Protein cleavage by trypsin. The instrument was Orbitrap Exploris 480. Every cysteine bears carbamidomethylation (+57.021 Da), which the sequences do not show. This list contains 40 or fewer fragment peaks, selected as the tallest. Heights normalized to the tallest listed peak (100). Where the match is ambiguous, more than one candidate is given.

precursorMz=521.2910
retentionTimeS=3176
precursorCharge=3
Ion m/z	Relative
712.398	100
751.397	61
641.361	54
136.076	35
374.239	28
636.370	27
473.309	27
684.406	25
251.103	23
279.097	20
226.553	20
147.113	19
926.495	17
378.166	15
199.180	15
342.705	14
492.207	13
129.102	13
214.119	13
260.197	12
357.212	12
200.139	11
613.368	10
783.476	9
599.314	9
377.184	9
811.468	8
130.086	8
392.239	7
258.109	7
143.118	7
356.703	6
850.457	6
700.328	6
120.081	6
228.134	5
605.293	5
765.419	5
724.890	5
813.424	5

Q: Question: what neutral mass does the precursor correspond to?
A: Neutral mass: 1560.851 Da; formula: (m/z − 1.00728) × 3.

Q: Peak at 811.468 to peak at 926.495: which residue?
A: The difference is 115.027, which corresponds to aspartate (D), residue mass 115.027.

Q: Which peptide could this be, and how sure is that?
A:
1. LIREEAVDYVNIK	99%

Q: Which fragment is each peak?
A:
b6	712.398
y6	751.397
b5	641.361
immonium Y	136.076
y3	374.239
y5	636.370
y4	473.309
a6	684.406
internal DY-CO	251.103
internal DY	279.097
y1	147.113
b8	926.495
internal VDY	378.166
a2	199.180
internal DYVN	492.207
y1-H2O	129.102
internal VN	214.119
y2	260.197
y3-NH3	357.212
internal NI-CO	200.139
a5	613.368
a7	783.476
internal YVN	377.184
b7	811.468
y1-NH3	130.086
b6++	356.703
internal NI	228.134
y12++	724.890

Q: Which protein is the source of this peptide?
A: Dipeptide epimerase (CBS1_07575, A0ABX5QT33), residues 253 to 265.

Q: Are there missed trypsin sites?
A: The peptide has 1, after R3.